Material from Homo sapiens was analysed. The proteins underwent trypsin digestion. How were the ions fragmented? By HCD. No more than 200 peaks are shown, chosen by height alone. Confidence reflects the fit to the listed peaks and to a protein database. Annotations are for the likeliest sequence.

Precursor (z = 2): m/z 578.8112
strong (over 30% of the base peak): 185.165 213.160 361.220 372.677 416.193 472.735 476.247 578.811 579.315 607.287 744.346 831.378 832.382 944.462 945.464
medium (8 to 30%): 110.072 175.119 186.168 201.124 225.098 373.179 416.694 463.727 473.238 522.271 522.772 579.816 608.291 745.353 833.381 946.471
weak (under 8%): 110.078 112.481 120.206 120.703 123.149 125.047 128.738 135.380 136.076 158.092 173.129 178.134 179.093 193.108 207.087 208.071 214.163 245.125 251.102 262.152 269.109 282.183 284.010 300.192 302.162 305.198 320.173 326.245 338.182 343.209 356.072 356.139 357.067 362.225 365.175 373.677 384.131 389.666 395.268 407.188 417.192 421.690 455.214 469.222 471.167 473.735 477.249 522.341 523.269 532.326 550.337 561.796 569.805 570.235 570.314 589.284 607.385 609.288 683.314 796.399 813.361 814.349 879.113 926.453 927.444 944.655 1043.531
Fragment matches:
110.072	Imm-H
158.092	y1-NH3
173.129	internal LS-CO
175.119	y1
185.165	a2
186.168	a2 iso1
201.124	internal LS
207.087	internal SH-H2O
213.160	b2
214.163	b2 iso1
225.098	internal SH
245.125	y2-NH3
262.152	y2
269.109	internal HM
282.183	internal VLS-H2O
300.192	internal VLS
320.173	internal LSH-H2O
326.245	b3
338.182	internal LSH
343.209	y3-H2O
356.139	internal SHM
361.220	y3
362.225	y3 iso1
372.677	y6 2+
373.179	y6 2+ iso1
384.131	internal HMD
395.268	b4-H2O
407.188	y7-H2O 2+
416.193	y7 2+
416.694	y7 2+ iso1
417.192	y7 2+ iso2
463.727	y8-H2O 2+
469.222	internal LSHM
471.167	internal SHMD
472.735	y8 2+
473.238	y8 2+ iso1
473.735	y8 2+ iso2
476.247	y4
477.249	y4 iso1
522.271	y9 2+
522.341	a5
522.772	y9 2+ iso1
532.326	b5-H2O
550.337	b5
569.805	precursor-H2O 2+
578.811	precursor 2+
579.315	precursor 2+ iso1
579.816	precursor 2+ iso2
607.287	y5
608.291	y5 iso1
744.346	y6
745.353	y6 iso1
796.399	b7
813.361	y7-H2O
814.349	y7-NH3
831.378	y7
832.382	y7 iso1
833.381	y7 iso2
926.453	y8-H2O
927.444	y8-NH3
944.462	y8
945.464	y8 iso1
946.471	y8 iso2
1043.531	y9
Top hit: LVLSHMDVSR (confidence 0.99)
Monoisotopic mass: 1155.6070 Da; Share of listed intensity explained: 95%; Cleavages seen: 9 of 9; Measured neutral mass: 1155.608 Da; Stretches of unproven order: none